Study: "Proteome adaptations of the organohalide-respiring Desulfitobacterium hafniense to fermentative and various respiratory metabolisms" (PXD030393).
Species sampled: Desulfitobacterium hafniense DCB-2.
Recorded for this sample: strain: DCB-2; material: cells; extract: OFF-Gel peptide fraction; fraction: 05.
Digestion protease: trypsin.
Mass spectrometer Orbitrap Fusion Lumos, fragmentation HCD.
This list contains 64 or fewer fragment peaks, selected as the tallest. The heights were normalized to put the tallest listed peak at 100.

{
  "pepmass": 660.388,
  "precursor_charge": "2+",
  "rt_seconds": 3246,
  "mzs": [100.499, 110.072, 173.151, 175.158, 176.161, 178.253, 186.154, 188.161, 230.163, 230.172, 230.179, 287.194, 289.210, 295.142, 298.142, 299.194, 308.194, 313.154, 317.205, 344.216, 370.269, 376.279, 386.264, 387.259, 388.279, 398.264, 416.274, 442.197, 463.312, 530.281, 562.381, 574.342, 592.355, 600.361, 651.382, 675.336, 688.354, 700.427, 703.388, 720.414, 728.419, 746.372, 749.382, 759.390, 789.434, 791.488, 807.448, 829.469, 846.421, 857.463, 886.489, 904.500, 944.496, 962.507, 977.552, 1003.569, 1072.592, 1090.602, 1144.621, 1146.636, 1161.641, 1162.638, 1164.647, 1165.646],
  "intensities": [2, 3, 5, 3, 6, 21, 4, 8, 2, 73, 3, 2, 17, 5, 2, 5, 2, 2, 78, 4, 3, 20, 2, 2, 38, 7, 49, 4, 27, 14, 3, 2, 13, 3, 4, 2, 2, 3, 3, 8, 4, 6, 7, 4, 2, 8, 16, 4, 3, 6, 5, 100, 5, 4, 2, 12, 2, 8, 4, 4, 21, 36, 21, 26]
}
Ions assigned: 376.279 -> y1 | 463.312 -> y2 | 592.355 -> y3 | 720.414 -> y4 | 807.448 -> y5 | 904.500 -> y6 | 1003.569 -> y7 | 317.205 -> b1 | 416.274 -> b2 | 600.361 -> b4 | 728.419 -> b5 | 857.463 -> b6 | 944.496 -> b7 | 574.342 -> y3-H2O | 703.388 -> y4-NH3 | 789.434 -> y5-H2O | 886.489 -> y6-H2O | 398.264 -> b2-H2O | 289.210 -> a1 | 388.279 -> a2 | 700.427 -> a5 | 829.469 -> a6 | 651.382 -> p-H2O++ | 295.142 -> internal PSQ-H2O | 313.154 -> internal PSQ | 442.197 -> internal PSQE | 230.172 -> cleaved tag
Top hit: (tmt)-SVPSQESK(tmt)
Reliability: near certain
Chemical formula: C51[13C]8H100N12[15N]2O19; Calculated monoisotopic mass: 1318.7498 Da; Explained intensity: 67%; Bond coverage: 7 of 7; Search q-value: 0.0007; Residues the ladder does not order: none
Likely also present: (tmt)-NADGTASVK(tmt) [z=2] - 530.281 -> b3 | 562.381 -> y3 | 688.354 -> b5 | 759.390 -> b6 | 791.488 -> y6 | 846.421 -> b7 | 977.552 -> y8